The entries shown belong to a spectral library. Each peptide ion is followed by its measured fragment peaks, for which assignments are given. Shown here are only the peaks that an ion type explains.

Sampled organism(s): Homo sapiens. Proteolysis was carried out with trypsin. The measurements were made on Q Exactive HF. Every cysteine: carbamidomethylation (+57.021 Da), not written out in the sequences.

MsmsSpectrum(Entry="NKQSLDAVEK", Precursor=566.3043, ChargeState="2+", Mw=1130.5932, peaks=[(102.055, 6, "immonium E"), (129.102, 100, "y1-H2O"), (130.087, 12, "y1-NH3"), (147.112, 22, "y1"), (226.118, 15, "b2-NH3"), (243.144, 14, "b2"), (258.144, 29, "y2-H2O"), (276.155, 10, "y2"), (371.208, 7, "b3"), (375.220, 7, "y3"), (557.292, 7, "precursor-H2O++"), (761.404, 14, "y7"), (871.450, 9, "y8-H2O"), (889.461, 8, "y8")])
Match confidence: high

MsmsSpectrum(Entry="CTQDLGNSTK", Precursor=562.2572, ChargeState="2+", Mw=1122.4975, peaks=[(101.071, 27, "immonium Q"), (129.102, 45, "y1-H2O"), (130.086, 26, "y1-NH3"), (133.043, 88, "a1"), (147.112, 45, "y1"), (234.090, 98, "a2"), (244.074, 15, "b2-H2O"), (248.160, 40, "y2"), (259.106, 9, "internal GNS"), (262.085, 36, "b2"), (335.191, 39, "y3"), (345.141, 8, "internal TQD"), (372.131, 9, "b3-H2O"), (432.211, 9, "y4-NH3"), (449.237, 11, "y4"), (505.170, 9, "b4"), (506.257, 100, "y5"), (601.338, 9, "y6-H2O"), (619.342, 49, "y6"), (734.372, 88, "y7"), (845.398, 65, "y8-NH3"), (862.419, 33, "y8"), (963.470, 16, "y9")])
Match confidence: high